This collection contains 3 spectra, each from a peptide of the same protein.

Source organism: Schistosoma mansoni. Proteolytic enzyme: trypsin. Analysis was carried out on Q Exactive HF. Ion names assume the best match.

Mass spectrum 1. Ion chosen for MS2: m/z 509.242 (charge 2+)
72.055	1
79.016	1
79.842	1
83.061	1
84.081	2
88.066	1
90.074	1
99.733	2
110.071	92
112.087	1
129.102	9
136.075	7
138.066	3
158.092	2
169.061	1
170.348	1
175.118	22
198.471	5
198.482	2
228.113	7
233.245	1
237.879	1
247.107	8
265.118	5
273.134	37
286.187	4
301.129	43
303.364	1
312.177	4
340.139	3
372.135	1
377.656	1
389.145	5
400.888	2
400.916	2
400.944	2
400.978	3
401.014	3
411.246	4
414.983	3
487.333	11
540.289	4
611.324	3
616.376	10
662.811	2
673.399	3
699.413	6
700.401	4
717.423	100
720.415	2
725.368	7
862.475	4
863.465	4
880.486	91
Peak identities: 175.12 y_1, 312.18 y_2, 411.25 y_3, 540.29 y_4, 611.32 y_5, 725.37 y_6, 158.09 y_1-NH3, 389.15 b_3-H2O, 265.12 a_2, 110.07 immonium H, 112.09 immonium R-NH3, 136.08 immonium Y
Candidate: EYNAEVHR
Confidence: 0.99
Likely interfering peptide: HYTEAIKR, 2+, precursor 509.28. Ions: 301.13 b_2, 487.33 y_4, 616.38 y_5, 717.42 y_6, 880.49 y_7

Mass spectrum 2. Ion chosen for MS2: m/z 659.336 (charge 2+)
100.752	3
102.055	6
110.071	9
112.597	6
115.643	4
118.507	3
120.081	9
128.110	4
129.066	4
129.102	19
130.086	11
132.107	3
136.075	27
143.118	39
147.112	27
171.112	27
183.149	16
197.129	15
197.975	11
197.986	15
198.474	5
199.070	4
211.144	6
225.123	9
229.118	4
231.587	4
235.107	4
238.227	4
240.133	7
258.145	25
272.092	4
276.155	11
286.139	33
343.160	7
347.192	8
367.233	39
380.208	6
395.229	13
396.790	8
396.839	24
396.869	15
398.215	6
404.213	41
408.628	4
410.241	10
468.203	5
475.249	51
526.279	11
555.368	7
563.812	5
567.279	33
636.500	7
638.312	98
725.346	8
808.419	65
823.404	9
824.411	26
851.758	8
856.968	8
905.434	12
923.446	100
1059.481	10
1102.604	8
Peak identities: 147.11 y_1, 276.16 y_2, 347.19 y_3, 404.21 y_4, 475.25 y_5, 638.31 y_6, 808.42 y_8, 923.45 y_9, 225.12 b_2, 395.23 b_4, 567.28 b_6, 129.10 y_1-H2O, 130.09 y_1-NH3, 258.15 y_2-H2O, 905.43 y_9-H2O, 197.13 a_2, 367.23 a_4, 129.07 internal-AG, 143.12 internal-LG-CO, 171.11 internal-LG, 229.12 internal-LD, 235.11 internal-YA, 286.14 internal-GLD, 343.16 internal-GLDG, 102.06 immonium E, 136.08 immonium Y
Candidate: [Gln->pyro-Glu]-QLGLDGLYAGAEK
Confidence: 0.99
Likely interfering peptide: HFIQVESVPLVSEFSQK, 3+, precursor 658.68. Ions: 398.22 b_3, 526.28 b_4, 725.35 y_6, 824.41 y_7

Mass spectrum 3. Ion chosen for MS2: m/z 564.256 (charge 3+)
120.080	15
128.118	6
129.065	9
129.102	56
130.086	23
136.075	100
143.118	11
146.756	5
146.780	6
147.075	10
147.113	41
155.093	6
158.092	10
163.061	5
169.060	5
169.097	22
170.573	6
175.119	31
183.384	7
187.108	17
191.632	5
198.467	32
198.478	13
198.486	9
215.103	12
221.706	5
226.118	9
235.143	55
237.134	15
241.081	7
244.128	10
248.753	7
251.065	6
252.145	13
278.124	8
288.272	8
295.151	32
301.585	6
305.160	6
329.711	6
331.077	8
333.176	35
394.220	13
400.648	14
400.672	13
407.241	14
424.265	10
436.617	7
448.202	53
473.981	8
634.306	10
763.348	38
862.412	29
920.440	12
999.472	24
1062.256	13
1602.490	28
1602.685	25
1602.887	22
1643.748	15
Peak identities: 147.11 y_1, 333.18 y_3, 448.20 y_4, 634.31 y_6, 763.35 y_7, 862.41 y_8, 999.47 y_9, 215.10 b_2, 129.10 y_1-H2O, 130.09 y_1-NH3, 187.11 a_2, 244.13 a_3, 136.08 immonium Y
Candidate: VDGQEYHVESVDGEK
Confidence: 0.99

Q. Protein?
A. Large ribosomal subunit protein uL18 (A0A5K4FC15).

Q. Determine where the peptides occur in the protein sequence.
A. QLGLDGLYAGAEK (112-124), VDGQEYHVESVDGEK (125-139), EYNAEVHR (189-196).

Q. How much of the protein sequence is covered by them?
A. They cover 12% of the protein, 36 of its 299 residues.